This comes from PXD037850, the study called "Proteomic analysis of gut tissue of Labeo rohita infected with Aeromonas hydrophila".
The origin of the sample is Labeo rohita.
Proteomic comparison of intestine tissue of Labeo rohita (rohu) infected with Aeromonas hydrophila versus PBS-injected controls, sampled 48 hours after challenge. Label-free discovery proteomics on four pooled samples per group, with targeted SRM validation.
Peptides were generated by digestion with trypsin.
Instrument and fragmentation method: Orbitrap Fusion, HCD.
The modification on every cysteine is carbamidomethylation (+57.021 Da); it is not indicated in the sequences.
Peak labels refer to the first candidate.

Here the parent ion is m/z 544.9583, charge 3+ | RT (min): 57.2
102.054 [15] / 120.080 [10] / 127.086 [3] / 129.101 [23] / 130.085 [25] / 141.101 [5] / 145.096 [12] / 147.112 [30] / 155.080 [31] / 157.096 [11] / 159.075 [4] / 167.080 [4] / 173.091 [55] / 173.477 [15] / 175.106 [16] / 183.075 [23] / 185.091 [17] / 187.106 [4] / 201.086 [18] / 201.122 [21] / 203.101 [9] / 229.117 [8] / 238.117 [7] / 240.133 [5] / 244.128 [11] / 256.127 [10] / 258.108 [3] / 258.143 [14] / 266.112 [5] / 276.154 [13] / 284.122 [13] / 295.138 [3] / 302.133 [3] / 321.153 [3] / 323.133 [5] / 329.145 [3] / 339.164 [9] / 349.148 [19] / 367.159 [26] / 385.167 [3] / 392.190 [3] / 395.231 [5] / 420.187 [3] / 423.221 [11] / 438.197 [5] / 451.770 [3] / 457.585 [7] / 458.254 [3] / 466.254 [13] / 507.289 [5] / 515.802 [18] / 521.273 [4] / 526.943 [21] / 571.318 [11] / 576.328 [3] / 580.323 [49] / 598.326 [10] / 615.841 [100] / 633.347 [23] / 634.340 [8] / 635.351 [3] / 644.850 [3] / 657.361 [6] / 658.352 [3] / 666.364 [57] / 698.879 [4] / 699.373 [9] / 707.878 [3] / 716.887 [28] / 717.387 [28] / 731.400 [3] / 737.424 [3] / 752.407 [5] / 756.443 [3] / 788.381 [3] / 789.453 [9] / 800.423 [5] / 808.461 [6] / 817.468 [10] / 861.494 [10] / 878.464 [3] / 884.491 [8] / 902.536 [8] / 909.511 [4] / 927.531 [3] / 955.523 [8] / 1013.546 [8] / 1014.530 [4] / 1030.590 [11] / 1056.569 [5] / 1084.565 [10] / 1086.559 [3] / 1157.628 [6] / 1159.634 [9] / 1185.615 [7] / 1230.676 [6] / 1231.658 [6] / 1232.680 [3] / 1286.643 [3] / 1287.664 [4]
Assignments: y1 +K at 147.112, y2 +E at 276.154, y3 +F at 423.221, y6 +RPL at 789.453, y6(2+) at 395.231, y7 +L at 902.536, y7(2+) at 451.770, y8 +Q at 1030.590, y8(2+) at 515.802, y9 +E at 1159.634, y9(2+) at 580.323, y10 +A at 1230.676, y10(2+) at 615.841, y11(2+) +T at 666.364, y12(2+) +T at 716.887, y13(2+) +A at 752.407, b2 +EA at 201.086, b3 +T at 302.133, y1-H2O at 129.101, y1-NH3 at 130.085, y2-H2O at 258.143, y8-NH3(2+) at 507.289, y9-H2O(2+) at 571.318, y11-H2O(2+) at 657.361, y12-H2O(2+) at 707.878, b2-H2O at 183.075, b3-H2O at 284.122, b4-H2O at 385.167, a1 at 102.054, a2 at 173.091, TT-CO internal at 175.106, TT-H2O internal at 185.091, TT internal at 203.101, EQ internal at 258.108, AEQ internal at 329.145, imm F at 120.080, y12(2+)+i at 717.387
Matches: {"EATTAEQLRPLFEK": "99%"}
PTMs: none
Chemical formula: C72H117N19O24
Theoretical neutral mass: 1631.8519 Da
Share of listed intensity explained: 58%
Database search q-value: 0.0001
Neutral mass: 1631.853 Da
Order not fixed by the main ion series: R9-L11